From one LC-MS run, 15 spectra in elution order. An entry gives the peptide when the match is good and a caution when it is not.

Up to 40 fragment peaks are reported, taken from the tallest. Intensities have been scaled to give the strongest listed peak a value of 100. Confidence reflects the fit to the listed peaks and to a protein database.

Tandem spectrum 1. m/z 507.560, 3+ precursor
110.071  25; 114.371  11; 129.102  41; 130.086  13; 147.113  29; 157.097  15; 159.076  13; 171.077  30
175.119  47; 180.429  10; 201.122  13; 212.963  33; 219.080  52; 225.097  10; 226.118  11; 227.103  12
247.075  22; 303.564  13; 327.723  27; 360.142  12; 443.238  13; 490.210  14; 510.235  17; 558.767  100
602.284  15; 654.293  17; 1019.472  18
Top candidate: DMASPPSDSNESKR
Chance of being right: 90%
Assigned peaks:
mz,ion
159.076,AS internal
175.119,y1
219.080,a2
247.075,b2
510.235,y9++
558.767,y10++
602.284,y11++
1019.472,y9

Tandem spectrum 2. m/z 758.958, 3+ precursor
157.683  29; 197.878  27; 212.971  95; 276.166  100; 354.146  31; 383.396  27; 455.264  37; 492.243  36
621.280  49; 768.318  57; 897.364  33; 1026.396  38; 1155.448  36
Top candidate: QEEM(ox)NSQQEEEEM(ox)ETDTR
Chance of being right: 90%
Assigned peaks:
mz,ion
276.166,y2
492.243,y4
621.280,y5
768.318,y6
897.364,y7
1026.396,y8
1155.448,y9

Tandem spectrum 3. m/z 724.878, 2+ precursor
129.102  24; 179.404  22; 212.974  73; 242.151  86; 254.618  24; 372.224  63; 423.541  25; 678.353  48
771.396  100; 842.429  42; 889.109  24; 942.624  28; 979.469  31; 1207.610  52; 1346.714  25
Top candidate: LQVEHAPQSSPGAK
Chance of being right: 90%
Assigned peaks:
mz,ion
129.102,y1-H2O
242.151,b2
372.224,y4
678.353,b6
771.396,y8
842.429,y9
1207.610,y12

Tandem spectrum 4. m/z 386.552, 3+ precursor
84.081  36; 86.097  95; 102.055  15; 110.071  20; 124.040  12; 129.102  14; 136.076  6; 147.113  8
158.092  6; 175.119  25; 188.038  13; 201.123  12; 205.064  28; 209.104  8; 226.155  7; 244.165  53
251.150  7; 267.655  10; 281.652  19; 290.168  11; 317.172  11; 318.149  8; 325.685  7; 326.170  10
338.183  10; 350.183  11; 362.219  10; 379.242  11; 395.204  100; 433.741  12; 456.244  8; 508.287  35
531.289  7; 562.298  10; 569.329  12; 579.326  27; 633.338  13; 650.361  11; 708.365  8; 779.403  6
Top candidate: KIHAEALGYR
Chance of being right: 99%
Assigned peaks:
mz,ion
84.081,immonium K-NH3
86.097,immonium L/I
102.055,immonium E
110.071,immonium H
136.076,immonium Y
158.092,y1-NH3
175.119,y1
209.104,HA internal
251.150,IH internal
281.652,b5-NH3++
290.168,b5++
317.172,b6-NH3++
325.685,b6++
338.183,y2
362.219,b3-NH3
379.242,b3
395.204,y3
508.287,y4
562.298,b5-NH3
579.326,b5
633.338,b6-NH3
650.361,b6
708.365,y6
779.403,y7

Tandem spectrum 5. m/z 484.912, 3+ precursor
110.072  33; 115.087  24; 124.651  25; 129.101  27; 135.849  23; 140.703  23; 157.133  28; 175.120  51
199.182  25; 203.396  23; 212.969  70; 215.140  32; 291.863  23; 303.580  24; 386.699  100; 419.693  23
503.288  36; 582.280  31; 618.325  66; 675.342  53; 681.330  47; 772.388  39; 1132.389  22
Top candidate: ASHGLTNPGDSQLR
Chance of being right: 90%
Assigned peaks:
mz,ion
110.072,immonium H
175.120,y1
215.140,LT internal
386.699,y7++
503.288,y4
618.325,y5
675.342,y6
681.330,b7
772.388,y7

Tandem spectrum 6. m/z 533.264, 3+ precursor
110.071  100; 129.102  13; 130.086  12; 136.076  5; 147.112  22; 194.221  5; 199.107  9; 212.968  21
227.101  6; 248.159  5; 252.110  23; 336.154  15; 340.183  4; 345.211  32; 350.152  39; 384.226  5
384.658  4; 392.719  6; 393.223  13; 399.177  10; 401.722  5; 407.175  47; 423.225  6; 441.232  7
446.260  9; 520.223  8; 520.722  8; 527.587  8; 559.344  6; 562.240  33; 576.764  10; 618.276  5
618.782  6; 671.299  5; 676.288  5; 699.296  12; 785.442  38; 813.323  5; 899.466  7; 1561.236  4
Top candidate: HNFYHNPELTPTK
Chance of being right: 99%
Assigned peaks:
mz,ion
110.071,immonium H
129.102,y1-H2O
130.086,y1-NH3
136.076,immonium Y
147.112,y1
199.107,TP internal
227.101,PE internal
248.159,y2
252.110,b2
345.211,y3
350.152,b5++
393.223,y7++
399.177,b3
407.175,b6++
441.232,y8-H2O++
446.260,y4
520.223,b8++
520.722,b8++ M+1
527.587,precursor-NH3+++
559.344,y5
562.240,b4
576.764,b9++
618.276,b10-H2O++
618.782,b10-NH3++
671.299,a5
699.296,b5
785.442,y7

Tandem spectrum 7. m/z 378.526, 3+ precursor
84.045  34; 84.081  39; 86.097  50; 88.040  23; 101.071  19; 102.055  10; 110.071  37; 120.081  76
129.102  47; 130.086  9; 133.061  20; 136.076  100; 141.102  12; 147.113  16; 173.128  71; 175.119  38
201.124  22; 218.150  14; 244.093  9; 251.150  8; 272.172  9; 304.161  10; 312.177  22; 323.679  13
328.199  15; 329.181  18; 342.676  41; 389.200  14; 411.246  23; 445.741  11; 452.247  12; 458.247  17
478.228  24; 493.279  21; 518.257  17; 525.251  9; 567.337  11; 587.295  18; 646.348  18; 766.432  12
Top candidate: DQLMKDVER
Chance of being right: 99%
Assigned peaks:
mz,ion
84.045,immonium E-H2O
84.081,immonium K-NH3
86.097,immonium L/I
88.040,a1
101.071,immonium Q
102.055,immonium E
175.119,y1
244.093,b2
304.161,y2
323.679,y5++
329.181,a3
389.200,y6++
445.741,y7++
518.257,y4
646.348,y5

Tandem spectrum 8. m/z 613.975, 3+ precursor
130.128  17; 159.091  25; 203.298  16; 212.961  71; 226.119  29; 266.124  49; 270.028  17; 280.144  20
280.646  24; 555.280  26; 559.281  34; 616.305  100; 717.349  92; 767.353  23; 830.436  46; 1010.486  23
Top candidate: ETPKEEAPQLTGPETGR
Chance of being right: 90%
Assigned peaks:
mz,ion
226.119,PQ internal
280.144,y5++
555.280,y11-NH3++
559.281,y5
616.305,y6
717.349,y7
767.353,b7-H2O
830.436,y8
1010.486,b9

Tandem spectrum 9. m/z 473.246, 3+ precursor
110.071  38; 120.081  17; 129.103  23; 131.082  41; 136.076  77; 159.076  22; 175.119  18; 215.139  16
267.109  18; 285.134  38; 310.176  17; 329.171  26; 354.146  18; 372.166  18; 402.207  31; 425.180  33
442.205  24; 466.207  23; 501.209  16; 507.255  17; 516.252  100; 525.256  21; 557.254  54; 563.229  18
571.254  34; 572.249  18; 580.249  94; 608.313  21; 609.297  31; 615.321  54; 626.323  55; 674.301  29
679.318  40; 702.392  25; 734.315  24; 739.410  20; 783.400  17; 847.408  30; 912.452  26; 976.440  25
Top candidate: QQNALAIVNSGM(ox)R
Chance of being right: 99%
Assigned peaks:
mz,ion
175.119,y1
402.207,y4-CH4SO
425.180,b4-NH3
442.205,b4
466.207,y4
516.252,y5-CH4SO
563.229,y5-NH3
580.249,y5
608.313,b6-H2O
609.297,b6-NH3
615.321,y6-CH4SO
626.323,b6
679.318,y6
739.410,b7
Likely also present: ASFHELYNM(ox)YK/3 at m/z 473.55, with b2 159.076, y2 310.176, y4 571.254, b5 572.249, y5 734.315, y7 976.440

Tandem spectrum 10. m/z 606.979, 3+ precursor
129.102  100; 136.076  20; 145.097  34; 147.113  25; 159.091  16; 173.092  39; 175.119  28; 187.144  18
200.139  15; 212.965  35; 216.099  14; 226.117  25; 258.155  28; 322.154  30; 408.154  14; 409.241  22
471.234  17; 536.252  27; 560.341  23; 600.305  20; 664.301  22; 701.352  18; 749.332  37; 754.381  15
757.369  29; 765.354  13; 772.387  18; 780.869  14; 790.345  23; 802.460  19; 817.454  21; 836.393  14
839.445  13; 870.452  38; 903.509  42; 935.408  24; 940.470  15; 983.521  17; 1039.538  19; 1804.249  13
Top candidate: KLQEEEILATQVDM(ox)R
Chance of being right: 99%
Assigned peaks:
mz,ion
175.119,y1
258.155,y2-CH4SO
322.154,y2
536.252,y4
600.305,y5-CH4SO
664.301,y5
701.352,y6-CH4SO
757.369,b6
765.354,y6
780.869,y13-NH3++
836.393,y7
870.452,b7

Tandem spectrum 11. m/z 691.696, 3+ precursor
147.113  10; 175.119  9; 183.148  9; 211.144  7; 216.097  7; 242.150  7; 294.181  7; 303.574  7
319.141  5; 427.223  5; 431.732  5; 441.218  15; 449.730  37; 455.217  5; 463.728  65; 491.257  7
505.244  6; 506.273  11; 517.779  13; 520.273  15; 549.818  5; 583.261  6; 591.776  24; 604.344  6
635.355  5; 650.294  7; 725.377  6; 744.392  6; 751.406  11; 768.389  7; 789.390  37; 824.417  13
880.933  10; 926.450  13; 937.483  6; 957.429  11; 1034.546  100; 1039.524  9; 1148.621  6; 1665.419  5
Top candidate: KAM(ox)LSNQHIPLESSNLFK
Chance of being right: 90%
Assigned peaks:
mz,ion
147.113,y1
183.148,IP-CO internal
211.144,IP internal
294.181,y2
455.217,b8-NH3++
463.728,b8++
517.779,y9++
520.273,b9++
789.390,b7
824.417,y7
926.450,b8
1034.546,y9
1039.524,b9

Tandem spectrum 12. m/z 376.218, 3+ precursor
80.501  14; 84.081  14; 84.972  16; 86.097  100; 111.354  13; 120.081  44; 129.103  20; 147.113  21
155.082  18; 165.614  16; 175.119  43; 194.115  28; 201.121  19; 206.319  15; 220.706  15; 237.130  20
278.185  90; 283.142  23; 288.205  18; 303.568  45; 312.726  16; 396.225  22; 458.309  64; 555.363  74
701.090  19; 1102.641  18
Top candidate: VNC(pam)LAPGLIR
Chance of being right: 90%
Assigned peaks:
mz,ion
86.097,immonium L/I
155.082,PG internal
175.119,y1
278.185,y5++
288.205,y2
458.309,y4
555.363,y5

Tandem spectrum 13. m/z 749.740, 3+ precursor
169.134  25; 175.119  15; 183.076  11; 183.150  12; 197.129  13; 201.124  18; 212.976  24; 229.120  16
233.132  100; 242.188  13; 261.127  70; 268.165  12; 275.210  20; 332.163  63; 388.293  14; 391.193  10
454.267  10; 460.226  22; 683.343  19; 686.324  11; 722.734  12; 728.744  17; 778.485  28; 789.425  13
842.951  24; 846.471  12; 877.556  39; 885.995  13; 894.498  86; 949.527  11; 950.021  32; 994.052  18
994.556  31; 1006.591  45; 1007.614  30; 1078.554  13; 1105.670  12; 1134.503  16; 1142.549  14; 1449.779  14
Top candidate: M(ox)LAQPLKDNDVEVYNIIKK
Chance of being right: 99%
Assigned peaks:
mz,ion
197.129,b2-CH4SO
201.124,VE-CO internal
229.120,VE internal
233.132,a2
242.188,LK internal
261.127,b2
268.165,b3-CH4SO
275.210,y2
332.163,b3
388.293,y3
454.267,PLKD internal
460.226,b4
683.343,PLKDND internal
778.485,y6
789.425,y13++
877.556,y7
885.995,y15-NH3++
894.498,y15++
949.527,y16-H2O++
950.021,y16-NH3++
994.052,y17++
994.556,y17++ M+1
1006.591,y8
1078.554,b10-CH4SO
1105.670,y9
1142.549,b10
1449.779,y12

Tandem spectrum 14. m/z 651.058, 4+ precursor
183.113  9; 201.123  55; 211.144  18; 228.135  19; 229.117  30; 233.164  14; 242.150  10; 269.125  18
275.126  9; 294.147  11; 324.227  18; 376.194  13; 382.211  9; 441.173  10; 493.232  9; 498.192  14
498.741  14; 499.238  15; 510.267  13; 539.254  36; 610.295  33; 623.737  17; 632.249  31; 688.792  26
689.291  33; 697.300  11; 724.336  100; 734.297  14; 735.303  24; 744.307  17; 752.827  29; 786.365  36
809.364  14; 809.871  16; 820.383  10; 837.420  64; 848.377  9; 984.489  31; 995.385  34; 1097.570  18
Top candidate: HHVMNDM(ox)NPGNLQLFINAYNSR
Chance of being right: 75%
Not ruled out: HHVM(ox)NDMNPGNLQLFINAYNSR (20%)
The peaks do not settle the modification site.
Assigned peaks (best match):
mz,ion
228.135,NL internal
242.150,LQ internal
269.125,NPG internal
275.126,b2
376.194,y3
382.211,PGNL internal
441.173,b7++
498.192,b8++
510.267,PGNLQ internal
539.254,y4
610.295,y5
623.737,b11-NH3++
632.249,b11++
688.792,b12++
689.291,b12++ M+1
724.336,y6
734.297,b6
744.307,b13-NH3++
752.827,b13++
809.364,b14++
809.871,b14++ M+1
820.383,y7-NH3
837.420,y7
984.489,y8
995.385,b8
1097.570,y9

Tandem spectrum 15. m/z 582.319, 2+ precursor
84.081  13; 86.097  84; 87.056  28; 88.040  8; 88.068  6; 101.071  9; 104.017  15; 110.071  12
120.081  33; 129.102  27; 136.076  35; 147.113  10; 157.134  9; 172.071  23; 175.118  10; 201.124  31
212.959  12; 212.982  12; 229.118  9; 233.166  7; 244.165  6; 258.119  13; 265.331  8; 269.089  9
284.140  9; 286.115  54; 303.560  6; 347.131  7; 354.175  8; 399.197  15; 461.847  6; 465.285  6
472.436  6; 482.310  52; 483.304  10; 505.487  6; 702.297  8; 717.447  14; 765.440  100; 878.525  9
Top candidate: NGNLPWPPLR
Chance of being right: 99%
Assigned peaks:
mz,ion
86.097,immonium L/I
87.056,a1
172.071,b2
175.118,y1
258.119,a3
269.089,b3-NH3
284.140,PW internal
286.115,b3
399.197,b4
465.285,y4-NH3
482.310,y4
765.440,y6
878.525,y7

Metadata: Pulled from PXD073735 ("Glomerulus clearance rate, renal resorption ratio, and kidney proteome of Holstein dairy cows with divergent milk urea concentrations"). organism=Bos taurus. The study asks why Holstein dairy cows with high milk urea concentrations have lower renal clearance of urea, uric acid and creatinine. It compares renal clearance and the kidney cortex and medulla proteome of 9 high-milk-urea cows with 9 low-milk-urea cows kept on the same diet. Experimental condition: strain: German Holstein; material: kidney cortex and medulla; medium: total mixed ration, 15% crude protein. The proteins were cleaved with trypsin. The peptides were measured on Q Exactive HF.